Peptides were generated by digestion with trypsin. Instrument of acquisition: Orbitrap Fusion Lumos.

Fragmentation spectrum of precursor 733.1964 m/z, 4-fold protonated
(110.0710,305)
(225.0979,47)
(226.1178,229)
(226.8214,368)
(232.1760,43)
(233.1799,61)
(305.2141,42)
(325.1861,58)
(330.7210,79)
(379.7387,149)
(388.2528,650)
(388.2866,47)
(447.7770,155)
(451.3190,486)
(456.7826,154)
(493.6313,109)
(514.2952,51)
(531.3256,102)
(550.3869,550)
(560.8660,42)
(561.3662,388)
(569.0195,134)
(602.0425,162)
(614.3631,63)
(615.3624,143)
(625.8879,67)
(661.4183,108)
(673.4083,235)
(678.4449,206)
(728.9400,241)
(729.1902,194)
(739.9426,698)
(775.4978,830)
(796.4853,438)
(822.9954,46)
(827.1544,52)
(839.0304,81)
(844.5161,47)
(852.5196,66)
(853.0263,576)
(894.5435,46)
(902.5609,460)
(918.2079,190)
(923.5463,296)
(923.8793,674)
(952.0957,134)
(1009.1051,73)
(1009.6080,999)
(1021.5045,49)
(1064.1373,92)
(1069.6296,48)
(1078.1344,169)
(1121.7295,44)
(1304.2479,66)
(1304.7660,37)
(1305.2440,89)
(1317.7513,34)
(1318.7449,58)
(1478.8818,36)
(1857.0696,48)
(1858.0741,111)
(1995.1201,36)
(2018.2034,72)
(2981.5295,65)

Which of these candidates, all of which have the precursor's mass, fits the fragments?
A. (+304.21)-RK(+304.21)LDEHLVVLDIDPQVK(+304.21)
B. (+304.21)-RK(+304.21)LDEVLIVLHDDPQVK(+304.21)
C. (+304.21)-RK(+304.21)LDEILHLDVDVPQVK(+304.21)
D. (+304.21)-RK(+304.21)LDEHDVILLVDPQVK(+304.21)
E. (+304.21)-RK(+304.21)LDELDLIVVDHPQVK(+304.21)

The answer is (+304.21)-RK(+304.21)LDELDLIVVDHPQVK(+304.21), option E.

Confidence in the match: 99%
Peak labels: immonium H at 110.07, internal PQ at 226.12, cleaved tag at 305.21, internal PQV at 325.19, y4-NH3++ at 379.74, y4++ at 388.25, y1 at 451.32, y5++ at 456.78, b7+++ at 493.63, y6++ at 514.30, b8+++ at 531.33, y2 at 550.39, b4++ at 561.37, b9+++ at 569.02, b10+++ at 602.04, b5++ at 625.89, y3-NH3 at 661.42, b12+++ at 673.41, y3 at 678.44, precursor-NH3++++ at 728.94, precursor-NH3++++ isotope at 729.19, b7++ at 739.94, y4 at 775.50, b8++ at 796.49, b16+++ at 827.15, b9-NH3++ at 844.52, b9++ at 853.03, b10++ at 902.56, b11++ at 952.10, b12++ at 1009.61, b13-NH3++ at 1069.63, b13++ at 1078.13, b4 at 1121.73, b7 at 1478.88, b12 at 2018.20